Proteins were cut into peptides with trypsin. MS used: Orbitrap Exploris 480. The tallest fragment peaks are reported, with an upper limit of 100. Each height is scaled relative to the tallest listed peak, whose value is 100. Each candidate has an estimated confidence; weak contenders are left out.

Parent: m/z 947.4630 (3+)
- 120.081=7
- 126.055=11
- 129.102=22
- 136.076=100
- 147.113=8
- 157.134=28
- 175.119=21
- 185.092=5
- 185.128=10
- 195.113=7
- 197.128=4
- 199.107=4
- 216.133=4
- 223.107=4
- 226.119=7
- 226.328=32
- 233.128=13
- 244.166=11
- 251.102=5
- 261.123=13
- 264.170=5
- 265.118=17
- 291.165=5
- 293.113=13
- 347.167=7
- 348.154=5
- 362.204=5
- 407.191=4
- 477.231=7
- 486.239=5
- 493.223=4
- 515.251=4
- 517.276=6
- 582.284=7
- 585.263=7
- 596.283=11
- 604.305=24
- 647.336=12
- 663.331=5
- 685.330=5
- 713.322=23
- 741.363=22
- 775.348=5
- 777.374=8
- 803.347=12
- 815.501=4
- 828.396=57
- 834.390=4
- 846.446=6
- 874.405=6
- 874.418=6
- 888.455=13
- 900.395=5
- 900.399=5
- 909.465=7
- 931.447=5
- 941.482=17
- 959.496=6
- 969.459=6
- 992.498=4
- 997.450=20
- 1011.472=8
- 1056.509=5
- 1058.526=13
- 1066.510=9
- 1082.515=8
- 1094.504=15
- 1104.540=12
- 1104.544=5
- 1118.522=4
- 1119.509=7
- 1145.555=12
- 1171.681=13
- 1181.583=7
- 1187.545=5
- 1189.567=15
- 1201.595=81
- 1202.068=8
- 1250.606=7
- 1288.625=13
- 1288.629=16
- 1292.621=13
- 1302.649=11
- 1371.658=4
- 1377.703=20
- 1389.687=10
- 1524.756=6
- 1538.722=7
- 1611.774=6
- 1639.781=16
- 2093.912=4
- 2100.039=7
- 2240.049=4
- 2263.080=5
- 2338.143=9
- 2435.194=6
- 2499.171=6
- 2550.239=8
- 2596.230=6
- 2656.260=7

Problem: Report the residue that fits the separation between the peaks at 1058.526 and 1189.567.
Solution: Here the gap is 131.041, a match for methionine (M) with its residue mass of 131.040.

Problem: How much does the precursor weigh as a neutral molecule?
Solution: Multiplying (m/z − 1.00728) by 3 gives a neutral mass of 2839.367 Da.

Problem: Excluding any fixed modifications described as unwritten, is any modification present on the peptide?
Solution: No, none to report.

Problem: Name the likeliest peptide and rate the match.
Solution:
* AIYNIDRPDMISYSPYISHSAVGDR (confident)

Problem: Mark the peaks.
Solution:
m/z 136.076: imm(Y)
m/z 157.134: a(2)
m/z 175.119: y(1)
m/z 185.092: int SP
m/z 185.128: b(2)
m/z 223.107: int SY-CO
m/z 233.128: int PY-CO
m/z 251.102: int SY
m/z 261.123: int PY
m/z 347.167: y(3)
m/z 348.154: int YSP
m/z 517.276: y(5)
m/z 604.305: y(6)
m/z 685.330: int PYISHS
m/z 741.363: y(7)
m/z 828.396: y(8)
m/z 846.446: b(7)
m/z 941.482: y(9)
m/z 1058.526: b(9)
m/z 1104.544: y(10)
m/z 1189.567: b(10)
m/z 1201.595: y(11)
m/z 1288.629: y(12)
m/z 1302.649: b(11)
m/z 1389.687: b(12)
m/z 1538.722: y(14)
m/z 1611.774: a(14)
m/z 1639.781: b(14)
m/z 2656.260: y(23)